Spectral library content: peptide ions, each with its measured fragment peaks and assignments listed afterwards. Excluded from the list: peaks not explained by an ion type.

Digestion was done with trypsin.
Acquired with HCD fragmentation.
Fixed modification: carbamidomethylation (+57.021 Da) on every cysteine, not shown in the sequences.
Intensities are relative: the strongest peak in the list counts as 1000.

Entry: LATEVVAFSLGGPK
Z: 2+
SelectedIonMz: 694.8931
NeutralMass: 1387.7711
productMz: [875.499, 776.431, 231.096, 705.394, 185.129, 974.567, 358.209, 120.081, 157.134, 558.325, 330.165, 301.187, 397.208, 244.166, 203.103, 286.176, 284.125, 268.166, 1103.614, 213.087, 129.102, 401.203, 471.291, 415.219, 1204.658, 312.155, 147.113, 496.278, 173.092, 201.123, 302.136, 155.082, 514.289, 199.145, 102.056, 226.155, 229.119, 130.086, 486.290]
rel: [1000, 880, 496, 473, 455, 420, 418, 380, 365, 315, 248, 243, 209, 207, 199, 178, 162, 157, 147, 144, 138, 136, 135, 134, 132, 120, 118, 112, 105, 102, 95, 86, 83, 81, 74, 70, 70, 69, 69]
assignment: ["y9", "y8", "internal TE", "y7", "b2", "y10", "y4", "imm F", "a2", "y6", "internal TEV", "y3", "b4-H2O", "y2", "internal TE-CO", "b3", "internal ATE-H2O", "b3-H2O", "y11", "internal TE-H2O", "y1-H2O", "internal ATEV", "y5", "b4", "y12", "internal TEV-H2O", "y1", "b5-H2O", "internal AT", "internal SL", "internal ATE", "internal GP", "b5", "internal VV", "imm E", "y2-H2O", "internal EV", "y1-NH3", "a5"]
Assignment confidence: confident, 99%